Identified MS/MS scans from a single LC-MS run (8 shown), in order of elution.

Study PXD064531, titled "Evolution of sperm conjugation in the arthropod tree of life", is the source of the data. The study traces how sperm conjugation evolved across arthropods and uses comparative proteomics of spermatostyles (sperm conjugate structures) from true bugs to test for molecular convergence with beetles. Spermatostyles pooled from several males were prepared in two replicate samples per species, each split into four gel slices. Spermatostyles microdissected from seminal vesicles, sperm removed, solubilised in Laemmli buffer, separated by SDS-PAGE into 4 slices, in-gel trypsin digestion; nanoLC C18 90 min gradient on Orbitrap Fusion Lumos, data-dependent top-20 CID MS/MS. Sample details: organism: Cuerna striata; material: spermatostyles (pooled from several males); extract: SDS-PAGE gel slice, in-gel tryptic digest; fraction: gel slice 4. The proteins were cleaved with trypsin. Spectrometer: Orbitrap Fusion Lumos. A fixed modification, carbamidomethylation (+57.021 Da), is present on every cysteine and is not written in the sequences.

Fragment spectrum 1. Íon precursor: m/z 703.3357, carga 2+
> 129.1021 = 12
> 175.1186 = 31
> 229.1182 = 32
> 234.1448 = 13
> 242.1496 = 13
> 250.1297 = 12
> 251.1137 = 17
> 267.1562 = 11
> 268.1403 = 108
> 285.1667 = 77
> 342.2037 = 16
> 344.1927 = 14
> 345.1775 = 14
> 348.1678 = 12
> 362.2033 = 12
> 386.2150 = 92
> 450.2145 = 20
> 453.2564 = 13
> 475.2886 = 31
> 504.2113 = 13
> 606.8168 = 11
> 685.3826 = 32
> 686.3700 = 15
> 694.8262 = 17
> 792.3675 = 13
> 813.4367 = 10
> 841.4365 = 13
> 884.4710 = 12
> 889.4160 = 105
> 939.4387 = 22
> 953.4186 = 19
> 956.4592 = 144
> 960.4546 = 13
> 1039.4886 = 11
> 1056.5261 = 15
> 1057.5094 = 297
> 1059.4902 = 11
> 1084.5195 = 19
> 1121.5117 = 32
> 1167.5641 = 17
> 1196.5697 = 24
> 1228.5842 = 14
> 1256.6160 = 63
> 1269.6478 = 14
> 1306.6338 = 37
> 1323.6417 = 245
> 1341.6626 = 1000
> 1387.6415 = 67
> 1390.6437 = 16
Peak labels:
175.12 → y(1) +R
450.21 → y(3) +QM(ox)
953.42 → y(8)
1121.51 → y(10) +PA
285.17 → b(2) +QR
453.26 → b(4) +PA
841.44 → b(8)
956.46 → b(9) +D
1084.52 → b(10) +Q
386.22 → y(3)-CH4SO
792.37 → y(7)-CH4SO
889.42 → y(8)-CH4SO
960.45 → y(9)-CH4SO
504.21 → y(9)-NH3^2+
1057.51 → y(10)-CH4SO
267.16 → b(2)-H2O
268.14 → b(2)-NH3
939.44 → b(9)-NH3
1167.56 → b(11)-CH4SO
813.44 → a(8)
1056.53 → a(10)
694.83 → p-NH3^2+
Proposed peptides: {"QRPAPYGADQM(ox)R": "secure"}

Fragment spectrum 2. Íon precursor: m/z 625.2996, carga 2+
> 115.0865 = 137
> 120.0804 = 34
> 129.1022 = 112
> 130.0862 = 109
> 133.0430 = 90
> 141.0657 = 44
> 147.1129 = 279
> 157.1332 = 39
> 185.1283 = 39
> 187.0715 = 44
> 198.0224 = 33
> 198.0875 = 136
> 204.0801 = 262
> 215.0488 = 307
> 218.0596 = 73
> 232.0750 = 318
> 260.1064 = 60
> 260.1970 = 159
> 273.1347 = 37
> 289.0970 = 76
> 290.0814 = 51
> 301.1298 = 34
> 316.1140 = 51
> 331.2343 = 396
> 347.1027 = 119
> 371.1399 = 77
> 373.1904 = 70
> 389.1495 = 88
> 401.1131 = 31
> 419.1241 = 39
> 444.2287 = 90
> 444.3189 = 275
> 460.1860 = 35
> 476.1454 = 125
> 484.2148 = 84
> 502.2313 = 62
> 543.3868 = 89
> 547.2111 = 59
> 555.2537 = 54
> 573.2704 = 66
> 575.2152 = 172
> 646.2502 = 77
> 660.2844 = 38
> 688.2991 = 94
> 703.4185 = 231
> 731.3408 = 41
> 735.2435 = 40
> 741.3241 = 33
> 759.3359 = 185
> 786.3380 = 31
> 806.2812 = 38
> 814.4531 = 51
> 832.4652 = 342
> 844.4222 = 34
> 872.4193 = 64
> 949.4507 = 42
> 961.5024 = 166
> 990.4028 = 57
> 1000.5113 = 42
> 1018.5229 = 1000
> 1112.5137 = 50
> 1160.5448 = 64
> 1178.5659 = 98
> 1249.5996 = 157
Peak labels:
147.11 → y(1) +K
260.20 → y(2) +I
331.23 → y(3) +A
444.32 → y(4) +I
543.39 → y(5) +V
703.42 → y(6) +C
832.47 → y(7) +E
961.50 → y(8) +E
1018.52 → y(9) +G
1178.57 → y(10) +C
232.08 → b(2) +AC
289.10 → b(3) +G
806.28 → b(7)
990.40 → b(9) +IA
129.10 → y(1)-H2O
130.09 → y(1)-NH3
814.45 → y(7)-H2O
1000.51 → y(9)-H2O
1160.54 → y(10)-H2O
204.08 → a(2)
1249.60 → p
157.13 → int IA-CO
185.13 → int IA
187.07 → int GE
218.06 → int CG
260.11 → int CV
290.08 → int EC
316.11 → int GEE
347.10 → int CGE
371.14 → int ECV-H2O
373.19 → int CVI
389.15 → int ECV
401.11 → int EEC-H2O
419.12 → int EEC
444.23 → int CVIA
476.15 → int CGEE
502.23 → int ECVI
133.04 → imm. C(cam)
Proposed peptides: {"ACGEECVIAIK": "secure"}

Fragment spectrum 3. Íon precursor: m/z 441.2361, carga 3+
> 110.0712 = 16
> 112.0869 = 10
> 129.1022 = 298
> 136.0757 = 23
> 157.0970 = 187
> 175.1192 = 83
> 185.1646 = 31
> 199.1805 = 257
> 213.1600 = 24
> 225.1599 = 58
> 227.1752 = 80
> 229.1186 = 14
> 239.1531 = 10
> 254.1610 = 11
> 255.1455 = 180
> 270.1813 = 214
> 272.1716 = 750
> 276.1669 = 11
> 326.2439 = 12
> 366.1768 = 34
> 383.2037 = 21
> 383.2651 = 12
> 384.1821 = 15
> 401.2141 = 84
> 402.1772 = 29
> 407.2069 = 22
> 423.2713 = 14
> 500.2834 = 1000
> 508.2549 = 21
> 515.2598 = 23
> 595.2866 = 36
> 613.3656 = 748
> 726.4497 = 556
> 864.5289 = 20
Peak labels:
175.12 → y(1) +R
276.17 → y(2) +T
407.21 → y(3) +M
508.25 → y(4) +T
595.29 → y(5) +S
402.18 → b(3) +YTH
515.26 → b(4) +L
110.07 → imm. H
112.09 → imm. R-NH3
136.08 → imm. Y
Proposed peptides: {"YTHLIVSTMTR": "probable"}

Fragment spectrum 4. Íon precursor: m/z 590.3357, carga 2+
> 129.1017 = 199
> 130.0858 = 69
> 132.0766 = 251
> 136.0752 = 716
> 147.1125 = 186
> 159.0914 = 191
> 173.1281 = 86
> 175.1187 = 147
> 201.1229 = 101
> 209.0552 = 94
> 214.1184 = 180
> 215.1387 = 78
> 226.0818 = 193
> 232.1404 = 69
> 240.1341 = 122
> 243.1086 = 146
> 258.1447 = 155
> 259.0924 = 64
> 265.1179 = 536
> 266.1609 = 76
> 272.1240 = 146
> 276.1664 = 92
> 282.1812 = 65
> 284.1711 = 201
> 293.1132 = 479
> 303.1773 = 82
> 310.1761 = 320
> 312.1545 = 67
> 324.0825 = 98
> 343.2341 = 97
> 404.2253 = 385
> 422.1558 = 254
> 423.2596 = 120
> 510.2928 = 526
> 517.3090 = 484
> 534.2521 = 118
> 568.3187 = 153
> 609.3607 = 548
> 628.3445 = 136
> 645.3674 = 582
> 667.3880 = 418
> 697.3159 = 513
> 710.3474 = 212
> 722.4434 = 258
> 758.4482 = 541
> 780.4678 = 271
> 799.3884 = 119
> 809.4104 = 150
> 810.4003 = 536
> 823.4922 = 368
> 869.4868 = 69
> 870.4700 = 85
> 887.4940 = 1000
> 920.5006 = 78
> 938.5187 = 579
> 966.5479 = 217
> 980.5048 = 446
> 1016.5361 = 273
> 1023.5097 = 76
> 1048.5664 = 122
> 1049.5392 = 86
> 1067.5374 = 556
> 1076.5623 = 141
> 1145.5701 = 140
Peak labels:
147.11 → y(1) +K
284.17 → y(2) +H
568.32 → y(5) +NAV
667.39 → y(6) +V
780.47 → y(7) +L
966.55 → y(8) +W
214.12 → b(2) +VN
129.10 → y(1)-H2O
130.09 → y(1)-NH3
266.16 → y(2)-H2O
1016.54 → b(9)-NH3
159.09 → imm. W
Proposed peptides: {"VNWLVNAVHK": "probable"}
Likely co-fragmented peptide: NQDTIVSLYK, 2+, precursor 590.81. Ions: b(2) 243.11, y(2) 310.18, y(3) 423.26, y(4) 510.29, y(5) 609.36, y(6) 722.44, y(7) 823.49, y(8) 938.52

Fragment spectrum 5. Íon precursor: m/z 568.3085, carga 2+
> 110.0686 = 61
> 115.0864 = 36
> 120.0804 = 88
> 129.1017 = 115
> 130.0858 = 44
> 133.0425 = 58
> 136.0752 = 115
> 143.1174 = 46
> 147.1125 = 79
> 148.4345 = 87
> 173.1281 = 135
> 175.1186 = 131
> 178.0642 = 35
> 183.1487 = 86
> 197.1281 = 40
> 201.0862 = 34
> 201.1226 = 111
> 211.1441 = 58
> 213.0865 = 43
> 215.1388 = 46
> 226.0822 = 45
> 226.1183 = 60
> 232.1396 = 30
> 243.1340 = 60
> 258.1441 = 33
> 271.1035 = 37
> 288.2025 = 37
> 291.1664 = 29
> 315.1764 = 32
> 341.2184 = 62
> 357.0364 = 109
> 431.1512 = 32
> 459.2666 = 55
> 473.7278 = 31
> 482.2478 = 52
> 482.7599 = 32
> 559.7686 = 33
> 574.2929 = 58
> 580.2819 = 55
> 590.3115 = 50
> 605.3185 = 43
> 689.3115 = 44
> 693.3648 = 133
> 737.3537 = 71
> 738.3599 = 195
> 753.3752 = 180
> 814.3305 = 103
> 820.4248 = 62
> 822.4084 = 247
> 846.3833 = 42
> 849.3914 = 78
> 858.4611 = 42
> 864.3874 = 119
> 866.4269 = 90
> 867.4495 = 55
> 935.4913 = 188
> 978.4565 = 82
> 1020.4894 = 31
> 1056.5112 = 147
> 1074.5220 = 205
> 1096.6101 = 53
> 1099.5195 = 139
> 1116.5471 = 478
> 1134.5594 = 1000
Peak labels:
175.12 → y(1) +R
580.28 → y(4) +NYQ
693.36 → y(5) +L
822.41 → y(6) +E
935.49 → y(7) +I
201.12 → b(2) +SL
173.13 → a(2)
136.08 → imm. Y
Proposed peptides: {"SLIELNYQR": "secure"}

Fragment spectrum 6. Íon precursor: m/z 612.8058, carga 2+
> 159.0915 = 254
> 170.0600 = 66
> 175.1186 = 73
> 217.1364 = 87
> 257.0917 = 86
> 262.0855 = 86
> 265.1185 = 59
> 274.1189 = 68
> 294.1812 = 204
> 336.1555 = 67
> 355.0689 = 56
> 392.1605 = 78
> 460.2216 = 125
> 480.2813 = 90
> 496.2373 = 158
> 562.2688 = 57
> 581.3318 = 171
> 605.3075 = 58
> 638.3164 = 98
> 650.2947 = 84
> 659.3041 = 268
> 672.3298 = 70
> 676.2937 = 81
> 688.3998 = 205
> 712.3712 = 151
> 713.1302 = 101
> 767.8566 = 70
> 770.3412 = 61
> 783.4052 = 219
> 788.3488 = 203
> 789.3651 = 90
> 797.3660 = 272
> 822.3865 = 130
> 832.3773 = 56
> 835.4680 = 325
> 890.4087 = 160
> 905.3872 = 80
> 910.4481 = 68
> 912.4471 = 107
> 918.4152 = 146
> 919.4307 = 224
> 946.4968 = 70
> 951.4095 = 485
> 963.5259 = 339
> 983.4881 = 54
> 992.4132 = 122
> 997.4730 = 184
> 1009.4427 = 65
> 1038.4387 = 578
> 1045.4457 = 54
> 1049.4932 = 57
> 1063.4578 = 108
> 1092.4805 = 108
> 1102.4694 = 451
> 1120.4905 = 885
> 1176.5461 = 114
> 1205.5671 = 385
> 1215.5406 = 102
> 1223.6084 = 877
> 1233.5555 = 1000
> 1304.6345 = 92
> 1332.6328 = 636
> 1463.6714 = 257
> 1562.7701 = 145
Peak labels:
175.12 → y(1) +R
650.29 → y(5)
797.37 → y(6) +F
910.45 → y(7) +I
997.47 → y(8) +S
688.40 → b(6)
Proposed peptides: {"INSIFLDSCR": "probable"}

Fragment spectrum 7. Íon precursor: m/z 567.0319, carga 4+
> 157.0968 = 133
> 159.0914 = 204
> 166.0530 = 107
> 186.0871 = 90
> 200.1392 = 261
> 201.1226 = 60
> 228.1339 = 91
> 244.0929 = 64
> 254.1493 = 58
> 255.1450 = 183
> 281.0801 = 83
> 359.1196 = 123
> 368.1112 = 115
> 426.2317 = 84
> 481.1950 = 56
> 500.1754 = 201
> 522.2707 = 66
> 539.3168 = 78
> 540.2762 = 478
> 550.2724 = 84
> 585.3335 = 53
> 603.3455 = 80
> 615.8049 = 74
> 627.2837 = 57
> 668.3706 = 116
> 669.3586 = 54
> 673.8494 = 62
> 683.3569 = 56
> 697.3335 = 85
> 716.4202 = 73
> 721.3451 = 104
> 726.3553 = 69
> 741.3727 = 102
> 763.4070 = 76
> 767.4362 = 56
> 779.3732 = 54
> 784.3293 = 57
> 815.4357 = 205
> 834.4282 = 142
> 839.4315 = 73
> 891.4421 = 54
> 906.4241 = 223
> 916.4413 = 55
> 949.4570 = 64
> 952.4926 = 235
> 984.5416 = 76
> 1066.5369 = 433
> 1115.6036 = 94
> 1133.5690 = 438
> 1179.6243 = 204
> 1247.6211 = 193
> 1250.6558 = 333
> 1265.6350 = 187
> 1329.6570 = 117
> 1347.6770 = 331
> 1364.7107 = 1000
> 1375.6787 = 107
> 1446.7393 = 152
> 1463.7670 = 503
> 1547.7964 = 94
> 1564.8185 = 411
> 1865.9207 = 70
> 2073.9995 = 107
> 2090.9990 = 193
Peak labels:
255.15 → y(2) +HV
540.28 → y(5) +PST
668.37 → y(6) +K
815.44 → y(7) +F
952.49 → y(8) +H
1066.54 → y(9) +N
1179.62 → y(10) +I
1250.66 → y(11) +A
1364.71 → y(12) +N
1463.77 → y(13) +V
1564.82 → y(14) +T
522.27 → y(14)^3+
1865.92 → y(16) +DW
157.10 → b(2) +GV
1347.68 → y(12)-NH3
673.85 → y(12)-H2O^2+
1446.74 → y(13)-NH3
1547.80 → y(14)-NH3
2091.00 → y(18)-H2O
784.33 → b(7)-H2O
186.09 → int NA
200.14 → int VQ-CO
201.12 → int TV
228.13 → int VQ
244.09 → int QD
359.12 → int QDD
159.09 → imm. W
Proposed peptides: {"GVQDDWTVNAINHFKPSTHV": "secure"}

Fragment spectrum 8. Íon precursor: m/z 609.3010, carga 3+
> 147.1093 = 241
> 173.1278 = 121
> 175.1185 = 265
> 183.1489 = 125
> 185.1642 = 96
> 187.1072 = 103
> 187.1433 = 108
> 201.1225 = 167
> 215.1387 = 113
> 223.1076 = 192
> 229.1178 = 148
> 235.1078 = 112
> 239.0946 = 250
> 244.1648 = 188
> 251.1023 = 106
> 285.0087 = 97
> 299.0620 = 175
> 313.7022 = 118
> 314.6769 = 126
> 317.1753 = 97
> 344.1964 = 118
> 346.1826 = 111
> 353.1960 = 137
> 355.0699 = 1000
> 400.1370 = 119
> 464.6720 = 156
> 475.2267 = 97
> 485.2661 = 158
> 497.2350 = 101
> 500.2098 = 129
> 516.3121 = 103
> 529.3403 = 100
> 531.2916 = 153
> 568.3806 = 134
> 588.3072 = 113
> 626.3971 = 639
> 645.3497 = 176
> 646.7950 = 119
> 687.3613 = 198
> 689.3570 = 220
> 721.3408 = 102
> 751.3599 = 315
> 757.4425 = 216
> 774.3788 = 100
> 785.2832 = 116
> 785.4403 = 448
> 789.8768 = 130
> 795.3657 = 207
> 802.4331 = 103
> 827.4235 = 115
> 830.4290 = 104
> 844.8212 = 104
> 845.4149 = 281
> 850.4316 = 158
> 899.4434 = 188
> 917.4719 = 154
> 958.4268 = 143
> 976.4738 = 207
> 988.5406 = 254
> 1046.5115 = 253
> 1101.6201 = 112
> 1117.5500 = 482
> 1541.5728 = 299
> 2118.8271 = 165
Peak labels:
751.36 → y(6)
850.43 → y(7) +V
485.27 → b(4)
687.36 → b(6) +AM
774.38 → b(7) +S
845.41 → b(8) +A
976.47 → b(9) +M
789.88 → b(14)^2+
917.47 → y(8)-CH4SO
827.42 → b(8)-H2O
Proposed peptides: {"KLQDAMSAMVDQLM(ox)TK": "probable"}